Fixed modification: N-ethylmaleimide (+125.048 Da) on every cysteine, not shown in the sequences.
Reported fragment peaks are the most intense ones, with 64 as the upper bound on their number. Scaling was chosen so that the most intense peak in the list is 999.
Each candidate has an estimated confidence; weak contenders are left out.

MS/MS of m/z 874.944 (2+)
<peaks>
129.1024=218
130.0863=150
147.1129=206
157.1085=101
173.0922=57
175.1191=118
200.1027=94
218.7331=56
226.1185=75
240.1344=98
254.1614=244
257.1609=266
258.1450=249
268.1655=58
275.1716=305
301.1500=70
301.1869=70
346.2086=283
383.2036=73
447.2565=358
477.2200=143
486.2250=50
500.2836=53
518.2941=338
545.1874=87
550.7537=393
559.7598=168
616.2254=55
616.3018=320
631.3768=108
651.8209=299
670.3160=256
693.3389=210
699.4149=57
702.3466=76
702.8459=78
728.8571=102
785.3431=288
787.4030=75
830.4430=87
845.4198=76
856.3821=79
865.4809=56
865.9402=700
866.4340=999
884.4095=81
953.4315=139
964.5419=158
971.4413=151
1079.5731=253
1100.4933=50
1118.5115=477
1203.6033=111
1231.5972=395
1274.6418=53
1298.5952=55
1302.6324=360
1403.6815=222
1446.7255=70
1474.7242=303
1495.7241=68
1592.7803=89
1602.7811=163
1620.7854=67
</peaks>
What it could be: {"RPETADDVSFIATAQK": "99%"}
Modified residues: none
Calculated mass: 1747.8741 Da
Bond coverage: 13 of 15
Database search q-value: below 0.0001
Annotation: 147.11: y1 +K; 275.17: y2 +Q; 346.21: y3 +A; 447.26: y4 +T; 518.29: y5 +A; 631.38: y6 +I; 865.48: y8 +SF; 964.54: y9 +V; 1079.57: y10 +D; 1495.72: y14; 1592.78: y15 +P; 254.16: b2 +RP; 383.20: b3 +E; 670.32: b6 +TAD; 785.34: b7 +D; 884.41: b8 +V; 971.44: b9 +S; 486.23: b9(2+); 1118.51: b10 +F; 559.76: b10(2+); 1231.60: b11 +I; 616.30: b11(2+); 1302.63: b12 +A; 651.82: b12(2+); 1403.68: b13 +T; 702.35: b13(2+); 1474.72: b14 +A; 1602.78: b15 +Q; 129.10: y1-18; 130.09: y1-17; 257.16: y2-18; 258.15: y2-17; 500.28: y5-18; 953.43: b9-18; 477.22: b9-18(2+); 1100.49: b10-18; 550.75: b10-18(2+); 693.34: b13-18(2+); 728.86: b14-18(2+); 1203.60: a11; 1274.64: a12; 1446.73: a14; 865.94: precursor-18(2+); 866.43: precursor-17(2+); 173.09: internal TA; 200.10: internal AQ; 301.15: internal TAQ; 702.85: b13(2+) isotope

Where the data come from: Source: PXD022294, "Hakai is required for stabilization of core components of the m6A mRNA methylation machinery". Source organism: Drosophila melanogaster. Experimental condition: strain: S2R+; material: cells; genotype: control knockdown (lacZ dsRNA). Digestion was done with trypsin. Acquisition: HCD on Q Exactive Plus.